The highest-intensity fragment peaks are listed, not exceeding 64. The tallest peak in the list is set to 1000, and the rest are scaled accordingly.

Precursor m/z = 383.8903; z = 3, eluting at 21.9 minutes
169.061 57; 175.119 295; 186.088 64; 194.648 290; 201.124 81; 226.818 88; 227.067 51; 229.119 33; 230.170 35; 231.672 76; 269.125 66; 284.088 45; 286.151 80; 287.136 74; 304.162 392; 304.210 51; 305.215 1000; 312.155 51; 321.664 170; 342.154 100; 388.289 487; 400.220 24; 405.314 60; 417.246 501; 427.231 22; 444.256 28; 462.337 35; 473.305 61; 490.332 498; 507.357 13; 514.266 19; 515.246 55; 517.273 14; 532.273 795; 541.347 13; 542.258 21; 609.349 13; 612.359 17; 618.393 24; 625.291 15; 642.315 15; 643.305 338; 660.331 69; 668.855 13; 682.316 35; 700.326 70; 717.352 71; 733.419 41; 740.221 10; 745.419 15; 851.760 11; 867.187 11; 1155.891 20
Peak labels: y1 +R (175.12); y2 +E (304.16); y3 +I (417.25); y4 +D (532.27); y5 +Q (660.33); y6 +G (717.35); b2 +K[+304.2071]G (490.33); b3 +Q (618.39); b4 +D (733.42); y2-H2O (286.15); y2-NH3 (287.14); y3-NH3 (400.22); y4-H2O (514.27); y4-NH3 (515.25); y5-H2O (642.32); y5-NH3 (643.31); y5-H2O++ (321.66); y6-NH3 (700.33); b2-NH3 (473.31); a1 (405.31); a2 (462.34); internal-GQ (186.09); internal-DI-CO (201.12); internal-DI (229.12); cleaved tag (305.22)
Candidates, best first:
- K[+304.2071]GQDIER | probable
Calculated mass: 1148.6474 Da; Observed mass: 1148.649 Da; Stretches of unproven order: none

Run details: The protease here was trypsin. Instrument for these spectra: Orbitrap Fusion Lumos.